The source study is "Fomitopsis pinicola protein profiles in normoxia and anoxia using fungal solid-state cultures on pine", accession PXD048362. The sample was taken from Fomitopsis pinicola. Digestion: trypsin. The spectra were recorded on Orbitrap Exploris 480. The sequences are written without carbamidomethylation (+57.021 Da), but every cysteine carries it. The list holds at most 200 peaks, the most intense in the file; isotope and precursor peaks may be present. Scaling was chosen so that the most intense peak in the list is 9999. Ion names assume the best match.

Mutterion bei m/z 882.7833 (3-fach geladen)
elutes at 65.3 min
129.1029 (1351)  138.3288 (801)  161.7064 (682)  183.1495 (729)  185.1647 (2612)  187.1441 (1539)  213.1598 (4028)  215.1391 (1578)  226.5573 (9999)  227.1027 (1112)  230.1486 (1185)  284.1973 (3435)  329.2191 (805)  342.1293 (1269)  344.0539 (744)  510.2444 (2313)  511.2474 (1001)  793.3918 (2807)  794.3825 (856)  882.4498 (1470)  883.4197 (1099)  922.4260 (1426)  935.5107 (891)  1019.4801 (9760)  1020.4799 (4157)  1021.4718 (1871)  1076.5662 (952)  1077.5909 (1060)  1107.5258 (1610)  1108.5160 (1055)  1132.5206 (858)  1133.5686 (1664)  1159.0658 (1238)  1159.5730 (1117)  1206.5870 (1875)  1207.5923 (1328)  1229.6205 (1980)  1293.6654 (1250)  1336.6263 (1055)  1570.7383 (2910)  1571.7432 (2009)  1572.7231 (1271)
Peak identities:
a2: 185.1647
b2: 213.1598
int(EP): 227.1027
int(TK): 230.1486
b3: 284.1973
int(PDE): 342.1293
y9^2: 510.2444
y7: 793.3918
y8: 922.4260
y9: 1019.4801
y9 iso1: 1020.4799
y11: 1229.6205
y14: 1570.7383
y14 iso1: 1571.7432
Best candidate: LVAVTAETKYPDEPLPETAEVMSR
Match confidence: very likely
Formula: C116H188N28O40S
Calculated monoisotopic mass: 2645.3258 Da
Precursor error: +0.8 ppm
Intensity explained: 50%
Bonds covered: 7 of 23
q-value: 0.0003
Order not fixed by the main ion series: L1-V2, V4-Y10, P11-E13, P14-L15, T18-R24